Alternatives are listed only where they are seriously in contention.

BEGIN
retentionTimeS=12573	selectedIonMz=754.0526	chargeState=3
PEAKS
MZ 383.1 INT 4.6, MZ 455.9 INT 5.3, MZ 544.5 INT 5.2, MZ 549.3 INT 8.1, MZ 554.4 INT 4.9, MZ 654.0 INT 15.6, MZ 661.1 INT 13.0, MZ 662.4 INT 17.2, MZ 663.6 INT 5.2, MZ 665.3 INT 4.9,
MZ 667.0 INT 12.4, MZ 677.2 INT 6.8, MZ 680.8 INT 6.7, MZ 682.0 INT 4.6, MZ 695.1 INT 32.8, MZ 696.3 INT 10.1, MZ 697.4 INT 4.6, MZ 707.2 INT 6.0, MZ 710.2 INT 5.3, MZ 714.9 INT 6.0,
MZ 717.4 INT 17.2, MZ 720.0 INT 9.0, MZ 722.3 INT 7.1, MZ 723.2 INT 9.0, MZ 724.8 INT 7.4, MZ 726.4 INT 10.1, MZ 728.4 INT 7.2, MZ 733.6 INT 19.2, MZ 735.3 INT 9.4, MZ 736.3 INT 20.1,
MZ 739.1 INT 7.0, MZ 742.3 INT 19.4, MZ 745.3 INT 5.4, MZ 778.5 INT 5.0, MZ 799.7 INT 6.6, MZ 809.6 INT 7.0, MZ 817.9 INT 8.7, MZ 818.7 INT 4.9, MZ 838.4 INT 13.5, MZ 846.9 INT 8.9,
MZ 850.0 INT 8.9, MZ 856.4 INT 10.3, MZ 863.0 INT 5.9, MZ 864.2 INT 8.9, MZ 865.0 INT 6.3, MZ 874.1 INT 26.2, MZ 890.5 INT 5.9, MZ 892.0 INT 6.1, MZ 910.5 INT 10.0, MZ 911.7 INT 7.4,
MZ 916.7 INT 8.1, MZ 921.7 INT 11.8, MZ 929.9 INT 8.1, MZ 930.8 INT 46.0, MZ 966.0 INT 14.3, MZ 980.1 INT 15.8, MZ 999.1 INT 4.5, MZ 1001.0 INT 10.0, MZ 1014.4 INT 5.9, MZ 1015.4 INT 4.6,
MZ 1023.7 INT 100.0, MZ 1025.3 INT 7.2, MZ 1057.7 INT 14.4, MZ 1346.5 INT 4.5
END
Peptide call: DVSVLAHPGSEEETFLFAAIK
Reliability: very strong, 99%
Other contenders: -
PTMs: none
Calculated monoisotopic mass: 2259.1423 Da
Precursor mass error: -2.8 ppm
Explained intensity: 50%
Bonds covered: 13 of 20
Precursor neutral mass: 2259.136 Da
Residues the ladder does not order: D1-V2, P8-E13
Peaks accounted for:
m/z 1023.7: y(19)^2
m/z 930.8: y(17)^2
m/z 874.1: y(16)^2
m/z 662.4: y(6)
m/z 717.4: b(14)-18^2
m/z 980.1: y(18)^2
m/z 654.0: y(18)^3
m/z 1057.7: b(20)^2
m/z 838.4: y(15)^2
m/z 667.0: b(13)-18^2
m/z 856.4: b(16)^2
m/z 726.4: b(14)^2
m/z 1001.0: b(19)^2
m/z 910.5: y(8)
m/z 549.3: y(5)
m/z 929.9: b(17)^2
m/z 722.3: b(7)
m/z 809.6: y(7)
m/z 455.9: y(8)^2
m/z 663.6: y(6) isotope
m/z 383.1: b(4)-18

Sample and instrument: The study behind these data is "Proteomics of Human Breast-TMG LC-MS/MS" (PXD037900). Sample conditions: organism: Homo sapiens; material: decellularized breast tissue extracellular matrix; method: nanoLC-MS/MS, LTQ-Orbitrap Elite. The protease here was trypsin. Fragmentation = CID. Expect fragment mass errors of up to 0.5 m/z.